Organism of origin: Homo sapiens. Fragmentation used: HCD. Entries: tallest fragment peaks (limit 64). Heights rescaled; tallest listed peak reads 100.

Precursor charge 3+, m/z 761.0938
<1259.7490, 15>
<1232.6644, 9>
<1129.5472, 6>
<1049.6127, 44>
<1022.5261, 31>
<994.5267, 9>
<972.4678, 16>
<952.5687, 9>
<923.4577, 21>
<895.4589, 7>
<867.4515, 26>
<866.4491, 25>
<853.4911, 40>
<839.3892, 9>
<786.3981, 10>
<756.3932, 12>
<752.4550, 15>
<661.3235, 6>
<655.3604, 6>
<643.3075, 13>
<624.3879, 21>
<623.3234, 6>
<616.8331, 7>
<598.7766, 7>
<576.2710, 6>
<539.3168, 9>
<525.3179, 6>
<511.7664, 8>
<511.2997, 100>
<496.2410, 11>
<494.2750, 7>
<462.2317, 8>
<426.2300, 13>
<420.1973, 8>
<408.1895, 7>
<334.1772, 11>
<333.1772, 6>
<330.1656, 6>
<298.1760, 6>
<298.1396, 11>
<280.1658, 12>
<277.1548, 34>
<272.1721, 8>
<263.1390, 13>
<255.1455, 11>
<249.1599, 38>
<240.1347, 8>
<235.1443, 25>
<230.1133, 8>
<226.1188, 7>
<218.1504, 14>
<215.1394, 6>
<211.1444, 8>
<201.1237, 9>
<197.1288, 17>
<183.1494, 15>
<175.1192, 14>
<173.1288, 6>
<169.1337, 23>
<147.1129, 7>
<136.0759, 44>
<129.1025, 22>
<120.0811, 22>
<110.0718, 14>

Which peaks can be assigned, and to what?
[(175.12, "y1"), (272.17, "y2"), (511.30, "y5"), (624.39, "y6"), (853.49, "y8"), (1049.61, "y10"), (1259.75, "y12"), (263.14, "b2"), (334.18, "b3"), (655.36, "b6"), (786.40, "b7"), (923.46, "b8"), (462.23, "b8++"), (1022.53, "b9"), (511.77, "b9++"), (1232.66, "b11"), (616.83, "b11++"), (255.15, "y2-NH3"), (494.28, "y5-NH3"), (235.14, "a2"), (895.46, "a8"), (994.53, "a9"), (169.13, "internal VP-CO"), (173.13, "internal VT-CO"), (183.15, "internal PL-CO"), (197.13, "internal VP"), (201.12, "internal VT"), (211.14, "internal PL"), (230.11, "internal TQ"), (240.13, "internal PAA"), (280.17, "internal PVT-H2O"), (298.18, "internal PVT"), (539.32, "internal PVTQL"), (110.07, "H immonium"), (136.08, "Y immonium")]

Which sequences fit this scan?
YVALAHMHVPLPVTQLPAAPR
Confidence: very strong
Next best: none

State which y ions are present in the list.
y1, y2, y5, y6, y8, y10 and y12.

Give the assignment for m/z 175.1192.
Peak at m/z 175.1192, assigned y1: the last residue (R), charge 1+.

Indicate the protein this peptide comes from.
Arylsulfatase G (ARSG, Q96EG1), residues 244 to 264.